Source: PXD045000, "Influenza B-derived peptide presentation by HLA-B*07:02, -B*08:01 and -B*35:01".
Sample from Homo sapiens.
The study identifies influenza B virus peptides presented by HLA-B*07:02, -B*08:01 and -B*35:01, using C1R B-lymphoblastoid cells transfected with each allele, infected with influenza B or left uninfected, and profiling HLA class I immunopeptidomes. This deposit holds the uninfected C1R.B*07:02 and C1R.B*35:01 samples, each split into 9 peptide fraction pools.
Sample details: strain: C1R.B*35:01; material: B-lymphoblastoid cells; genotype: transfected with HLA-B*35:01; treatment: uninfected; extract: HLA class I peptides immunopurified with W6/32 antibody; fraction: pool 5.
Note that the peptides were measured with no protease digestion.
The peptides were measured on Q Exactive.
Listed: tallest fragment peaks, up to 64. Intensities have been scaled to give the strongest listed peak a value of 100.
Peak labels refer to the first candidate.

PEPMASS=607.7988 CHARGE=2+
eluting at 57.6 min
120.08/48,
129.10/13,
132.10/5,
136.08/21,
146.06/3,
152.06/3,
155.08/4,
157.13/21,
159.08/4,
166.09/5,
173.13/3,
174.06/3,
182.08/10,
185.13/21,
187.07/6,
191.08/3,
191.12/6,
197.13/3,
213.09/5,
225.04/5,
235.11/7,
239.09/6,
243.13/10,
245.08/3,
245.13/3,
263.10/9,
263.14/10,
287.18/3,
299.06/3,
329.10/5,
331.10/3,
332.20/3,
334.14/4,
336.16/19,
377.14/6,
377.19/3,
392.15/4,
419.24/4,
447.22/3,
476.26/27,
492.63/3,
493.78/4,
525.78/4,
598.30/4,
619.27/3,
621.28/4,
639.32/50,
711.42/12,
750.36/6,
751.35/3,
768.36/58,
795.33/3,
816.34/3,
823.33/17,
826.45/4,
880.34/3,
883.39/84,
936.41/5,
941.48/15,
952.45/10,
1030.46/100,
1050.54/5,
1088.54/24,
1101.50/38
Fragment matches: y1+ = 166.09; y2+ = 263.14; y3+ = 419.24; y4+ = 476.26; y5+ = 639.32; y6+ = 768.36; y7+ = 883.39; y8+ = 1030.46; y9+ = 1101.50; b2+ = 185.13; b3+ = 332.20; b4+ = 447.22; b8+ = 952.45; y2-H2O+ = 245.13; y6-H2O+ = 750.36; a2+ = 157.13; int FD-CO = 235.11; int DE = 245.08; int FD = 263.10; int AFD = 334.14; int YGR = 377.19; int FDE = 392.15; imm(Y) = 136.08
Candidate: LAFDEYGRPF
P(correct): 0.99
Mods: none; Molecular formula: C58H79N13O16; Theoretical neutral mass: 1213.5768 Da; Matched intensity: 63%; Bonds covered: 9 of 9; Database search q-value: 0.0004; Organism: Homo sapiens; Stretches of unproven order: none